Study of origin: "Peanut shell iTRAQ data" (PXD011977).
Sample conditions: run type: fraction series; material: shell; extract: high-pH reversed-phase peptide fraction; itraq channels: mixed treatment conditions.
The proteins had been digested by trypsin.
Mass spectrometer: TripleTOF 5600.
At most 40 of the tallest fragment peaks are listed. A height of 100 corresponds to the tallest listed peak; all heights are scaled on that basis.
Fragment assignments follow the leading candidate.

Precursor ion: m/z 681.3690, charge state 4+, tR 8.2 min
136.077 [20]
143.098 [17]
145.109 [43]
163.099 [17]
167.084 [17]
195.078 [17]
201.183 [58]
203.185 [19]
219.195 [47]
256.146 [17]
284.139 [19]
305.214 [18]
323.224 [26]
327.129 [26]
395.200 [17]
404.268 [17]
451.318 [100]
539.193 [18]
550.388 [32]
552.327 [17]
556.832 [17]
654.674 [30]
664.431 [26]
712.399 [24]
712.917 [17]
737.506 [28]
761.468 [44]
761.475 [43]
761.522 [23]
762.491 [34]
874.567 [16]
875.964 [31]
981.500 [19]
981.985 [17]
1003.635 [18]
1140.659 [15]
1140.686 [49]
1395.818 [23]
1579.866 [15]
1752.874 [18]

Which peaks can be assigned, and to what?
451.318: y(1) +K(+304.21), 550.388: y(2) +V, 664.431: y(3) +N, 761.475: y(4) +P, 737.506: b(1) +(+304.21)-K(+304.21), 874.567: b(2) +H, 1140.686: b(4) +EH, 712.399: b(6)^2+ +PW, 981.500: b(11)^2+, 654.674: b(11)^3+, 327.129: PDN internal, 305.214: cleaved tag

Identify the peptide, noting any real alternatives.
  (+304.21)-K(+304.21)HEHPWPDNPDPNVK(+304.21) (very strong)

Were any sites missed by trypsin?
Yes: after K1 (1 in all).